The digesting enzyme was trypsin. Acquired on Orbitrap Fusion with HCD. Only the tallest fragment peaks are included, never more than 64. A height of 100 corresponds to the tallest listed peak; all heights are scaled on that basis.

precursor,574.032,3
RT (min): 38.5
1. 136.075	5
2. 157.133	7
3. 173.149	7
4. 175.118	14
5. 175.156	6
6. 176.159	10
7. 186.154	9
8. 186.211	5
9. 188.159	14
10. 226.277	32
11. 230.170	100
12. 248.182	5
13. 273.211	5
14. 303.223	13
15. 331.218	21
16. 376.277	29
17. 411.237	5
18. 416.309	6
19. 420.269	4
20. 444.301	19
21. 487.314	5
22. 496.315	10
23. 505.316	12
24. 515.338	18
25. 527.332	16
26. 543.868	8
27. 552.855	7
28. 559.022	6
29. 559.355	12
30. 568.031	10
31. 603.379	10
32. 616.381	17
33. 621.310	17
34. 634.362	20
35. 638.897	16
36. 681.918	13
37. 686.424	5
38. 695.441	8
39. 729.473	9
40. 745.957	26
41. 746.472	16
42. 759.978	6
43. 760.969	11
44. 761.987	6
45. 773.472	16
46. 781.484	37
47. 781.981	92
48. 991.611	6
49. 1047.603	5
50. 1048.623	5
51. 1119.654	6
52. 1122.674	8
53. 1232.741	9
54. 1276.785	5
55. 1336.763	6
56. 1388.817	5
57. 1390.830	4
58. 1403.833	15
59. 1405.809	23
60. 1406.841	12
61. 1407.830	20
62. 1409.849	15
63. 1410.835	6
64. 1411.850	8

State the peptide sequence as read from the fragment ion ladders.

The precursor ion (m/z 574.032, charge 3+) has a neutral mass of 1719.074 Da.

y ladder as read from the C-terminus, with water plus a proton (19.018) as the base:
y1 376.277: +357.259 = K(+229.16)
y2 505.316: +129.039 = E
y3 634.362: +129.046 = E
y4 991.611: +357.249 = K(+229.16)
y 1276.785: +285.174 = a gap that this step does not resolve
Step from the last y ion to MH+: 443.30 = tentatively L/I + T, after taking off the terminal +229.16, order unknown

b ladder (N-terminus first), start = proton (1.007):
b1 331.218: +330.211 = T with the terminal +229.16
b2 444.301: +113.083 = L/I
b3 515.338: +71.037 = A
b4 616.381: +101.043 = T
b5 729.473: +113.092 = L/I

[+229.1629]-TLATLK[+229.1629]EEK[+229.1629] matches; calculated mass 1719.075 Da. The masses do not tell L from I, so that choice is not read from the ladders.

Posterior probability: 99%
What each peak is:
mz,ion
230.17,tag ion
303.22,a1
331.22,b1
376.28,y1
416.31,a2
444.30,b2
487.31,y2-H2O
496.32,y4++
505.32,y2
515.34,b3
543.87,b6++
552.86,y5++
568.03,precursor-H2O+++
603.38,y6++
616.38,b4
634.36,y3
638.90,y7++
695.44,y8++
729.47,b5
991.61,y4
1276.79,y7